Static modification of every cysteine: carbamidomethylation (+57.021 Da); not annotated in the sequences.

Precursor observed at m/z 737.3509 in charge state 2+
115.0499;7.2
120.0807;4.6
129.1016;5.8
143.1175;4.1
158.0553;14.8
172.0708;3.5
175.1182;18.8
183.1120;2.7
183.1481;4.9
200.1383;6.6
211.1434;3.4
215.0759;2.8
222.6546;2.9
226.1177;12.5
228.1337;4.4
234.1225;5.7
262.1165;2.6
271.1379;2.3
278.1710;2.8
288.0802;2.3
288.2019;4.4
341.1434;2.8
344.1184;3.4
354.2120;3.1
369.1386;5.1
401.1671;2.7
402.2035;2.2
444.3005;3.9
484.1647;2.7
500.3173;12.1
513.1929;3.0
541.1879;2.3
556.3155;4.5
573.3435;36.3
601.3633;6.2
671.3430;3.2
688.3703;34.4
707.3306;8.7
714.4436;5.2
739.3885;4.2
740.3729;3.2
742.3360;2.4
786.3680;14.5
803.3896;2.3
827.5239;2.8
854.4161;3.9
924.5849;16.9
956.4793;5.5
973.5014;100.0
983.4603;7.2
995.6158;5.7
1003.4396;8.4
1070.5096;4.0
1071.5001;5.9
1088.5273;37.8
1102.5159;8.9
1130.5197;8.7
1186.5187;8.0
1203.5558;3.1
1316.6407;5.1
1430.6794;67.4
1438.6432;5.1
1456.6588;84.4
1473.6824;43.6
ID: (carb)-NLDDGIDDERLR
Assignment confidence: 85%
Competing matches: -
Molecular formula: C58H96N20O25
Intensity explained: 50%
Residues whose order the peaks leave open: G5-I6
Explained peaks: b1 = 158.0553, y1 = 175.1182, b2 = 271.1379, int DDG = 288.0802, y2 = 288.2019, b3-NH3 = 369.1386, int LDDG = 401.1671, y6++ = 402.2035, y3 = 444.3005, b4-NH3 = 484.1647, b5-NH3 = 541.1879, y4-NH3 = 556.3155, y4 = 573.3435, y5-NH3 = 671.3430, y5 = 688.3703, y6-NH3 = 786.3680, y6 = 803.3896, y8-NH3 = 956.4793, y8 = 973.5014, y9-H2O = 1070.5096, y9-NH3 = 1071.5001, y9 = 1088.5273, y10 = 1203.5558, y11 = 1316.6407, p = 1473.6824

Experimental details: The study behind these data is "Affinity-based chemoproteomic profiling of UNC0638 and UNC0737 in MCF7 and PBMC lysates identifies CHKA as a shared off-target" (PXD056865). The sample is from Homo sapiens. The protein sample was treated with trypsin for digestion. Data were collected on Q Exactive. Fragment peaks have been charge-reduced to 1+ wherever their charge could be determined.